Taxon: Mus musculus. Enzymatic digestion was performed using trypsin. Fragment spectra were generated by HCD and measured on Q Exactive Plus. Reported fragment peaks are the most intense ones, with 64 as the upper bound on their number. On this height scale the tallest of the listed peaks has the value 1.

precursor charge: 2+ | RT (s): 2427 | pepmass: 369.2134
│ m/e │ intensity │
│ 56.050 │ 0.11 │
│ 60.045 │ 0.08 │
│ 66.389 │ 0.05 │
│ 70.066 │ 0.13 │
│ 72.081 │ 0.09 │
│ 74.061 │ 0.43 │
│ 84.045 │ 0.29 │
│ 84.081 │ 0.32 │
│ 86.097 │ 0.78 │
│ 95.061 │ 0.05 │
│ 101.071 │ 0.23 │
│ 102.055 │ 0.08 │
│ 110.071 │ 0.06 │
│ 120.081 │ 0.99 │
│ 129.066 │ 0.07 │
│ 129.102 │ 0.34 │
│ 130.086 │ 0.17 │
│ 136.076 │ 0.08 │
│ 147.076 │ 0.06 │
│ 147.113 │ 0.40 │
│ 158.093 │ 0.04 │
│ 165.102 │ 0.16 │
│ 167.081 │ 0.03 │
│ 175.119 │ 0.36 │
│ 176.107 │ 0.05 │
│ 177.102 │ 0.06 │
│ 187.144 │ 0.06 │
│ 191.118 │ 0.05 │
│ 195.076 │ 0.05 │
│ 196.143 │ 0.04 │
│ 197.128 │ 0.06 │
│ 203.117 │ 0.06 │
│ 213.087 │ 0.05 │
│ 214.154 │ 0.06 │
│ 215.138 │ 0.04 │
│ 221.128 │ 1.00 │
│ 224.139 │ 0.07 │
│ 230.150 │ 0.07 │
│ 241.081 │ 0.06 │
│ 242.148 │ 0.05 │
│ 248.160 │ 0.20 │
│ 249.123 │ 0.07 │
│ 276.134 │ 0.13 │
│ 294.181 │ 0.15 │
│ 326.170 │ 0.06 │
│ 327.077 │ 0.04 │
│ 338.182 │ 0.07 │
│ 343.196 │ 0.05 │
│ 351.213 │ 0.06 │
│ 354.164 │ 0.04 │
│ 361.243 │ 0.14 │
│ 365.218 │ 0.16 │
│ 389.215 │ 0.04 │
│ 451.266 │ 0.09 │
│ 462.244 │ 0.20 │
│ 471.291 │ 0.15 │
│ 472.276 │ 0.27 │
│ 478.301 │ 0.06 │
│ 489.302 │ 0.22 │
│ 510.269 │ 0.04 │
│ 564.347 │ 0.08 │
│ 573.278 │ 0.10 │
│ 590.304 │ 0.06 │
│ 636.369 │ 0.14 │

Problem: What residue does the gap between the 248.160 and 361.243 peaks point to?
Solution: With a residue mass of 113.084, leucine or isoleucine (L/I) matches the gap of 113.083.

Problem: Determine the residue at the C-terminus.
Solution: Lysine, i.e. K.

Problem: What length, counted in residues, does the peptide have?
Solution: Length: 7 residues.

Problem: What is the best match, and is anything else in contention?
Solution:
  TFAGLTK (95%)

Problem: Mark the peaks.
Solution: 74.061 (a1), 84.081 (immonium K-17), 86.097 (immonium L/I), 101.071 (internal-AG-28), 120.081 (immonium F), 129.066 (internal-AG), 129.102 (y1-18), 130.086 (y1-17), 147.113 (y1), 187.144 (internal-LT-28), 197.128 (internal-LT-18), 215.138 (internal-LT), 221.128 (a2), 230.150 (y2-18), 242.148 (internal-AGL), 248.160 (y2), 249.123 (b2), 276.134 (internal-FAG), 343.196 (internal-AGLT), 361.243 (y3), 389.215 (internal-FAGL), 471.291 (y5-18), 472.276 (y5-17), 489.302 (y5), 636.369 (y6)

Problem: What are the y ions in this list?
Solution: y1, y2, y3, y5 and y6.

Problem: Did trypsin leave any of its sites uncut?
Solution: No missed sites.

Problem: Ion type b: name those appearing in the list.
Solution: b2.

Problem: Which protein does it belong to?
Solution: Protein ELFN1 (Elfn1, Q8C8T7), residues 175 to 181.